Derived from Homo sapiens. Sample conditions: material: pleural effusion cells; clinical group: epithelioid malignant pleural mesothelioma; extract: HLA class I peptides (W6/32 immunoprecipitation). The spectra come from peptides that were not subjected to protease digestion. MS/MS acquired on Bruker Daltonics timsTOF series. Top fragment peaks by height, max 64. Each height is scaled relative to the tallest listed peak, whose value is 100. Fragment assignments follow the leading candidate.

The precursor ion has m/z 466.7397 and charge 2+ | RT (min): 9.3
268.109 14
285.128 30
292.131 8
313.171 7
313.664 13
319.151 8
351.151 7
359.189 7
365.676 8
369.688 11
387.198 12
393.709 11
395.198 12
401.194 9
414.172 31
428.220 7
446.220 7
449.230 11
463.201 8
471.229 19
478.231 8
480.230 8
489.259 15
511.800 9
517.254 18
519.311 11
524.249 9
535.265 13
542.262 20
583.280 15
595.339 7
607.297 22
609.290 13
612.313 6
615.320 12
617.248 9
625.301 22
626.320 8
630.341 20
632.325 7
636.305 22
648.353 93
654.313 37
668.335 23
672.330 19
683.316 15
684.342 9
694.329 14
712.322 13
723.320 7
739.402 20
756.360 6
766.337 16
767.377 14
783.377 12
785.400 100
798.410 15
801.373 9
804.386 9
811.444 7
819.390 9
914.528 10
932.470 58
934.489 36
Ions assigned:
b2 285.128
internal EKT 359.189
b6++ 365.676
internal HEK 395.198
b7++ 401.194
b3 414.172
internal EKTS 446.220
y5 519.311
b4-H2O 524.249
b4 542.262
b5-H2O 625.301
y6-H2O 630.341
y6 648.353
b6-H2O 712.322
y7-H2O 767.377
b7-H2O 783.377
y7 785.400
b7 801.373
parent 932.470
Possible sequences:
  FHEKTSAL (prob. 0.99)
Mods: none; Elemental formula: C42H65N11O13; Monoisotopic mass: 931.4763 Da; Mass error: -12.3 ppm; Explained intensity: 45%; Neutral mass: 931.465 Da